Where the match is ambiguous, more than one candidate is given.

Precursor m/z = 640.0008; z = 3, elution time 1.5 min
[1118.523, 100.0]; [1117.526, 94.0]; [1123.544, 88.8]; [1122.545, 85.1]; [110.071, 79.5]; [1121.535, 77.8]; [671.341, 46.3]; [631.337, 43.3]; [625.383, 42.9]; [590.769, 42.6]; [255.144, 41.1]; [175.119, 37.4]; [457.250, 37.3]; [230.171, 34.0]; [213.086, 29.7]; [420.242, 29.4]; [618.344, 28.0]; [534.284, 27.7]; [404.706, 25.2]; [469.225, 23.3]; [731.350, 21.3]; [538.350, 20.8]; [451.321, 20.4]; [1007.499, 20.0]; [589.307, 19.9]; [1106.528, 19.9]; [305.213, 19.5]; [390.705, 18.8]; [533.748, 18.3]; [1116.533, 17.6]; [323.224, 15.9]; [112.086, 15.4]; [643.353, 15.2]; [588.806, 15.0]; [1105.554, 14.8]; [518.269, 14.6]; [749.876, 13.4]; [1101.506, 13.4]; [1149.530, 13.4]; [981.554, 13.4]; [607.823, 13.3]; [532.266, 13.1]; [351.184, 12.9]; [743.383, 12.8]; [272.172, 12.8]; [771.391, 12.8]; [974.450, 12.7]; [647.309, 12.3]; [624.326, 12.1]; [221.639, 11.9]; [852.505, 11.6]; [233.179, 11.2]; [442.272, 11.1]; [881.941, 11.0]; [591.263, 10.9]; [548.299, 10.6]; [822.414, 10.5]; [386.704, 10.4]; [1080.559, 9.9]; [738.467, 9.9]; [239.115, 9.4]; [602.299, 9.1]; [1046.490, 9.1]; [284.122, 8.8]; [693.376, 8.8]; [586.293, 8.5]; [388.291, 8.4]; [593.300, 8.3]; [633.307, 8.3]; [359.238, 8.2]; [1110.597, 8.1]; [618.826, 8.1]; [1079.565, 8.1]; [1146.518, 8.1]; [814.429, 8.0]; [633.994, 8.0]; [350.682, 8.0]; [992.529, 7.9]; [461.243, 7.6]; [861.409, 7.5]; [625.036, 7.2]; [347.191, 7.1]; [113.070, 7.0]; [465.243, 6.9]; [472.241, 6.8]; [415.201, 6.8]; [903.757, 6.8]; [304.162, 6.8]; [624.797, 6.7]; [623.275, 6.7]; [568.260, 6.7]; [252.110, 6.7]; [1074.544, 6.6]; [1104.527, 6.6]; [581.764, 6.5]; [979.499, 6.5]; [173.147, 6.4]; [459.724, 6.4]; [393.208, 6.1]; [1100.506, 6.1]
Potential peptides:
  [TMTpro]-N[Deamidated]NHHEENISSK[TMTpro], probability 98%
Precursor error: -1.7 ppm | Intensity explained: 27% | Cleavages seen: 10 of 10 | From protein: Spectrin alpha chain, non-erythrocytic 1 (SPTAN1, Q13813) | Protein's organism: Homo sapiens | Order not fixed by the main ion series: none
Fragment assignments:
110.071 → immonium H
305.213 → cleaved tag
404.706 → b4++
420.242 → b1
451.321 → y1
469.225 → b5++
533.748 → b6++
534.284 → b2
538.350 → y2
581.764 → b7-H2O++
590.769 → b7++
624.326 → y8++
625.383 → y3
633.994 → prec-H2O+++
643.353 → a3
647.309 → b8++
671.341 → b3
738.467 → y4
749.876 → y10++
852.505 → y5
981.554 → y6
1110.597 → y7

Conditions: Organism of origin: Homo sapiens. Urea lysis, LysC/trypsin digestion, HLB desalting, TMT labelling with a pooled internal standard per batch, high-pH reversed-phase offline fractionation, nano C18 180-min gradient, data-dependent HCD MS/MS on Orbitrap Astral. Protein cleavage by trypsin. Instrument used: Orbitrap Astral. Fragmentation used: HCD.